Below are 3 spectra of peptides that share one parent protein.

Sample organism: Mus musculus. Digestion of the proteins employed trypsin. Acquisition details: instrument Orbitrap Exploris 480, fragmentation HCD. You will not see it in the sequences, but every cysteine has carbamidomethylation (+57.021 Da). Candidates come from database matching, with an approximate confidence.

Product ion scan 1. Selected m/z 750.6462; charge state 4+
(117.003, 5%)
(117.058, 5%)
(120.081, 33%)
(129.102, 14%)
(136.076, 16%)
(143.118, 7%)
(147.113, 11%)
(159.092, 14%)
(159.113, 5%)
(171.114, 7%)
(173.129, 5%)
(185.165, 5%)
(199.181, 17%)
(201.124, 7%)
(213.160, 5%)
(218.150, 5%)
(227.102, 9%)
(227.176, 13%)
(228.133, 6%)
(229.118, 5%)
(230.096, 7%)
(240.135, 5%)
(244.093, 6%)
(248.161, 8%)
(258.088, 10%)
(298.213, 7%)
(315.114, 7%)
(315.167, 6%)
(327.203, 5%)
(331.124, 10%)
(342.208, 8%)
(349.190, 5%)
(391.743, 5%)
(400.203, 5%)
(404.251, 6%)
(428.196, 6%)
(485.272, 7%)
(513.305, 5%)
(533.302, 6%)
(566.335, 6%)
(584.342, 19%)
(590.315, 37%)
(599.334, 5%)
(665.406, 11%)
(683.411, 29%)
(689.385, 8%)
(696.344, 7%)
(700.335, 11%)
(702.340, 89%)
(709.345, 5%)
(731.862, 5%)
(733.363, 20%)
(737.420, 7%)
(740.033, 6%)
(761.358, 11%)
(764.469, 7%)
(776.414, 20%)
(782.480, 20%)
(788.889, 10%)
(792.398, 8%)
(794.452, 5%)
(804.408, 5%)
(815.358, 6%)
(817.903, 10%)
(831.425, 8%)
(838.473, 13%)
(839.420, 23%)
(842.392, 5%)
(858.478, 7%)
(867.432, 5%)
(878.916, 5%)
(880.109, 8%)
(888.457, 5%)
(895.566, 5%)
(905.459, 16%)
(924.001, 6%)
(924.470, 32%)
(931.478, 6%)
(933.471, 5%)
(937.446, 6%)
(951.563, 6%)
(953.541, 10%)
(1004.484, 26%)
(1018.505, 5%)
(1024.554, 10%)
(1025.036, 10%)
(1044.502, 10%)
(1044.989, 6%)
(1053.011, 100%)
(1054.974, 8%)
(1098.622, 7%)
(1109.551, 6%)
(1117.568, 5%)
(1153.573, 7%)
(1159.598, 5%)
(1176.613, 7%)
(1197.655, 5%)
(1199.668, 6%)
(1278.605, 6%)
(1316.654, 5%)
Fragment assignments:
147.113: y(1)
218.150: y(2)
349.190: y(3)
933.471: y(8)
1278.605: y(11)
696.344: y(12)^2+
731.862: y(13)^2+
788.889: y(14)^2+
839.420: y(15)^2+
924.470: y(17)^2+
1004.484: y(18)^2+
1053.011: y(19)^2+
702.340: y(19)^3+
1109.551: y(20)^2+
740.033: y(20)^3+
171.114: b(2)
485.272: b(5)
584.342: b(6)
683.411: b(7)
782.480: b(8)
895.566: b(9)
129.102: y(1)-18
201.124: y(2)-17
1044.502: y(9)-18
240.135: b(3)-18
566.335: b(6)-18
665.406: b(7)-18
764.469: b(8)-18
143.118: a(2)
185.165: int(VI-28)
213.160: int(VI)
228.133: int(VQ)
298.213: int(VVV)
315.114: int(PCG)
315.167: int(SVQ)
327.203: int(VQV)
428.196: int(IPCG)
Call: VASVQVVVIPCGITNALSEEDREALMAK (99%)

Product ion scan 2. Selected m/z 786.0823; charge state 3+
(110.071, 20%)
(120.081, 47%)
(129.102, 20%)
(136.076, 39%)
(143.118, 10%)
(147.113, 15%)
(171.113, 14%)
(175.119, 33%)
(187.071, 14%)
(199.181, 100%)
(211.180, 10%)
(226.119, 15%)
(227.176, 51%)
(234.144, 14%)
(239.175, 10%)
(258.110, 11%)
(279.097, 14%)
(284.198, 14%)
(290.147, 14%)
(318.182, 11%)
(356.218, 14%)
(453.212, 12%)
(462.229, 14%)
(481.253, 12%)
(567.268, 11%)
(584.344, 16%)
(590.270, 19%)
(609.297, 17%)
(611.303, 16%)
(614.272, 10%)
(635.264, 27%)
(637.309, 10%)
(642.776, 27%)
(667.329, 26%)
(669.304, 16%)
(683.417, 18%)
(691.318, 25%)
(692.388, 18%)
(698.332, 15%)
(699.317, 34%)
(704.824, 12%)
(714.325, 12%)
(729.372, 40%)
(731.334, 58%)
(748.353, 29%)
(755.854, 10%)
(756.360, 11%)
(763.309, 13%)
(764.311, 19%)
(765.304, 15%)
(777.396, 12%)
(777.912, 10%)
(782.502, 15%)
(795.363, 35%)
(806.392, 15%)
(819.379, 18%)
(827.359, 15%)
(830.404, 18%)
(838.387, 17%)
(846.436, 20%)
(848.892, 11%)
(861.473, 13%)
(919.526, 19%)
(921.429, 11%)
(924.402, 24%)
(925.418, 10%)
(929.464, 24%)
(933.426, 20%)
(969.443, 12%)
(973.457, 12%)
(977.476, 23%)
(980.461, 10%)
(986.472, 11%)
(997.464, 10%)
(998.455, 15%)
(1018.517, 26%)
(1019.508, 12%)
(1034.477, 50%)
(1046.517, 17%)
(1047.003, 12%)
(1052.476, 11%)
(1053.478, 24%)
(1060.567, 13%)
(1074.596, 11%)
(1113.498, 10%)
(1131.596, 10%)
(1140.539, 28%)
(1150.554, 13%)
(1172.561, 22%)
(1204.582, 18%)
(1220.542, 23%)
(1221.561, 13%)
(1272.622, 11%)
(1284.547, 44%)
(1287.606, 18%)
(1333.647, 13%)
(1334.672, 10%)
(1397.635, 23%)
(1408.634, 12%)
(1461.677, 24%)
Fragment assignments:
175.119: y(1)
290.147: y(2)
635.264: y(5)
748.353: y(6)
819.379: y(7)
933.426: y(8)
1034.477: y(9)
1204.582: y(11)
1461.677: y(13)
731.334: y(13)^2+
729.372: y(20)^3+
171.113: b(2)
584.344: b(6)
683.417: b(7)
143.118: a(2)
Call: VASVQVVVIPCGITNALSEEDR (99%)
Probable second peptide in the scan: LLEMNLMHAPQVADAILGNQM(+15.99)FTHYDR, charge 4, m/z 786.89; its peaks: b(2) 227.176, b(3) 356.218, y(3) 453.212, y(4) 590.270, y(5) 691.318, y(6) 838.387, y(10) 1284.547, y(11) 1397.635

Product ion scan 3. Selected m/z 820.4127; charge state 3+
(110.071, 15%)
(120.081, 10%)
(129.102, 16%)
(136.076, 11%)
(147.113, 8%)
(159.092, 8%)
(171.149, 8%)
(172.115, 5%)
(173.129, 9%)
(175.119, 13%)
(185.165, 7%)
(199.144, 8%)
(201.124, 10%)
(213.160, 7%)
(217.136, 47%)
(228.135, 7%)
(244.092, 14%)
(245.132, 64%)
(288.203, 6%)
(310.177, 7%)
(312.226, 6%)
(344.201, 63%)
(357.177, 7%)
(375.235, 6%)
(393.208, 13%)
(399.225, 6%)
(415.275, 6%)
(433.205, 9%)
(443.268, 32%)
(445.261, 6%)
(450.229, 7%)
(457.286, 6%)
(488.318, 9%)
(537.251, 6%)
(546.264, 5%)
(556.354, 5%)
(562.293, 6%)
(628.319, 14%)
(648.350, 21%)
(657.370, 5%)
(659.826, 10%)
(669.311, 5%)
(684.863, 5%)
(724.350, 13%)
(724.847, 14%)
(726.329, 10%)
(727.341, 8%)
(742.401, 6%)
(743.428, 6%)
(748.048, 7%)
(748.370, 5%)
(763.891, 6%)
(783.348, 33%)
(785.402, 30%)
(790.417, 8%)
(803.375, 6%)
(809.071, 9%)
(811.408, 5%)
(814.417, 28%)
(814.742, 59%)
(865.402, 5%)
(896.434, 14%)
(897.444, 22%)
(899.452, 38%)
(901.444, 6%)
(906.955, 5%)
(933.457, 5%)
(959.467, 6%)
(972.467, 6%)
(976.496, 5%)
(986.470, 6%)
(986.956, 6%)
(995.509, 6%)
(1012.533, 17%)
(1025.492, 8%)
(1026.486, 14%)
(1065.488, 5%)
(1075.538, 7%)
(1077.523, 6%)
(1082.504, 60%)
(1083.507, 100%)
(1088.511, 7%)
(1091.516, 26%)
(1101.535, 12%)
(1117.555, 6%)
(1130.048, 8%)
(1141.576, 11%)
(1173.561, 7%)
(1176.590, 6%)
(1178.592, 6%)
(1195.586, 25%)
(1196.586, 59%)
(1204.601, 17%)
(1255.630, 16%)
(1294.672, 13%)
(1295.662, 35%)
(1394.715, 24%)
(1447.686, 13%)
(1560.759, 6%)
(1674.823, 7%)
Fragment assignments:
175.119: y(1)
288.203: y(2)
375.235: y(3)
488.318: y(4)
648.350: y(5)
785.402: y(6)
393.208: y(6)^2+
899.452: y(7)
450.229: y(7)^2+
1012.533: y(8)
1141.576: y(9)
1255.630: y(10)
628.319: y(10)^2+
684.863: y(11)^2+
763.891: y(13)^2+
814.417: y(14)^2+
1130.048: y(19)^2+
1173.561: y(20)^2+
201.124: b(2)
933.457: b(8)
1091.516: b(10)
546.264: b(10)^2+
1204.601: b(11)
659.826: b(12)^2+
1447.686: b(13)
724.350: b(13)^2+
1560.759: b(14)
1674.823: b(15)
986.470: b(17)^2+
995.509: y(8)-17
562.293: y(9)-18^2+
537.251: b(10)-18^2+
897.444: b(16)-18^2+
1077.523: b(19)-18^2+
173.129: a(2)
814.742: parent-17^3+
357.177: int(INE)
110.071: imm. H
724.847: b(13)^2+ isotope
Call: LSSCDRLTSAINELNHCLSLR (99%)
Probable second peptide in the scan: MIVVLGEIGGTEEYK, charge 2, m/z 819.43; its peaks: y(1) 147.113, b(2) 245.132, y(2) 310.177, b(3) 344.201, b(4) 443.268, b(5) 556.354, y(5) 669.311, y(6) 726.329, y(7) 783.348, y(8) 896.434, y(10) 1082.504, y(11) 1195.586

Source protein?
Bifunctional glutamate/proline--tRNA ligase (Eprs1, Q8CGC7).